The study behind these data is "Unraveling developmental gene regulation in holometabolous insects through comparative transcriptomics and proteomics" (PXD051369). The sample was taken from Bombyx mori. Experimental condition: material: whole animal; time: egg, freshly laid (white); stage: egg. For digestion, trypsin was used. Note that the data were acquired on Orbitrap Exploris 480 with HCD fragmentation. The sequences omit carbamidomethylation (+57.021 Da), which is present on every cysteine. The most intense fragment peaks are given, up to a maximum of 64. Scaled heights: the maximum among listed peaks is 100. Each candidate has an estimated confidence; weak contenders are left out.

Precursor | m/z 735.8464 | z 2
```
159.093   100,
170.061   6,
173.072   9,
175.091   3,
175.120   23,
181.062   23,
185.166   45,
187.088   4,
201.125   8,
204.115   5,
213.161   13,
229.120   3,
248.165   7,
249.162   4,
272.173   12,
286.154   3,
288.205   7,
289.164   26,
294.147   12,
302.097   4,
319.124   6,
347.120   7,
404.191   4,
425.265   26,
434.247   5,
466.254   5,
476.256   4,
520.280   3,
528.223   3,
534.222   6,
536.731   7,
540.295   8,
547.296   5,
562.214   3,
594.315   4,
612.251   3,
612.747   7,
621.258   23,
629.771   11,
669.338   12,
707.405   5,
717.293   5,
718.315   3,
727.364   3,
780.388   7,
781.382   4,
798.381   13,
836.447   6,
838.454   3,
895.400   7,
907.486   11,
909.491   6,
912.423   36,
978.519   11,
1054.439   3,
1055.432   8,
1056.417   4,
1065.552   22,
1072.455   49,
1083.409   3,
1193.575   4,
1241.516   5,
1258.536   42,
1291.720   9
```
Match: LVWCNEEDHLR
Certainty: very strong, 99%
Modifications: only the fixed ones
Molecular formula: C63H95N19O20S
Precursor mass error: +4.1 ppm
Explained intensity: 62%
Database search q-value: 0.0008
Neutral mass: 1469.678 Da
Termini: one end was not made by the enzyme
Fragment assignments: 159.093 -> W immonium, 175.120 -> y1, 185.166 -> a2, 213.161 -> b2, 288.205 -> y2, 319.124 -> int(WC-CO), 347.120 -> int(WC), 425.265 -> y3, 528.223 -> y8-NH3²⁺, 536.731 -> y8²⁺, 540.295 -> y4, 621.258 -> y9-NH3²⁺, 629.771 -> y9²⁺, 669.338 -> y5, 798.381 -> y6, 895.400 -> y7-NH3, 912.423 -> y7, 1054.439 -> y8-H2O, 1055.432 -> y8-NH3, 1072.455 -> y8, 1241.516 -> y9-NH3, 1258.536 -> y9